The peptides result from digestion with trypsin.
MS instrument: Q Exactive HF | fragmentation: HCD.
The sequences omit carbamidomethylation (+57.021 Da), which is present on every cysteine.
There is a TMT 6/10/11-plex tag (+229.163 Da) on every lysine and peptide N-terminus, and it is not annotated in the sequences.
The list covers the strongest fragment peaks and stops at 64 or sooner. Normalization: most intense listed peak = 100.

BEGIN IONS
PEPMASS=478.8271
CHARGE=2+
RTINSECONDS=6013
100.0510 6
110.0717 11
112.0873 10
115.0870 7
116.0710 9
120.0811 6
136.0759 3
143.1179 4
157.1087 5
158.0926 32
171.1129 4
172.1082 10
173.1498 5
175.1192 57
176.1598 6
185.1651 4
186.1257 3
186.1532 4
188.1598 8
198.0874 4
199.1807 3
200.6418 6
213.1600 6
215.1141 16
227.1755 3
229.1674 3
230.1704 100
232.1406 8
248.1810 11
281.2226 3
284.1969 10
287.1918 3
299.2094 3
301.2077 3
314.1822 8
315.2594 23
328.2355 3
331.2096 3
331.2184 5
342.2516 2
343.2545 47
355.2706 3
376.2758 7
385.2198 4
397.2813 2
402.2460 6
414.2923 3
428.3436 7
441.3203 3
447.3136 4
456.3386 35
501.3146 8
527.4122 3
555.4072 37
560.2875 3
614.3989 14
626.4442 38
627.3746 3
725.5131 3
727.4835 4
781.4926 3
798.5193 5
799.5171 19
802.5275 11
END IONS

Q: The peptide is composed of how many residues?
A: The peptide is 7 residues long.

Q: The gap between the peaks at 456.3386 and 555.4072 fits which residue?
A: The gap is 99.0686, which matches valine (V), residue mass 99.0684.

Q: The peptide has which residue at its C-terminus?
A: The residue is arginine (R).

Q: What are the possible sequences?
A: LIVAVGR
Assignment confidence: 0.98
Lower-ranked matches: none in contention

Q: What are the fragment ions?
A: {"y1": 175.1192, "y2": 232.1406, "y3": 331.2096, "y4": 402.2460, "y5": 501.3146, "y6": 614.3989, "b1": 343.2545, "b2": 456.3386, "b3": 555.4072, "b4": 626.4442, "b5": 725.5131, "y1-H2O": 157.1087, "y1-NH3": 158.0926, "y2-NH3": 215.1141, "y3-NH3": 314.1822, "y4-NH3": 385.2198, "a1": 315.2594, "a2": 428.3436, "a3": 527.4122, "internal-VA-CO": 143.1179, "internal-VA": 171.1129, "internal-IV-CO": 185.1651, "internal-IV": 213.1600, "internal-IVA": 284.1969, "immonium R-NH3": 112.0873, "intact tag": 230.1704}

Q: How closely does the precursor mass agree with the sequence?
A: A theoretical m/z of 478.8263 puts the error at +1.6 ppm.

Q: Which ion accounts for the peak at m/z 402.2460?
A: The peak at m/z 402.2460 is the ion y4, which here means the last 4 residues (AVGR), charge 1+.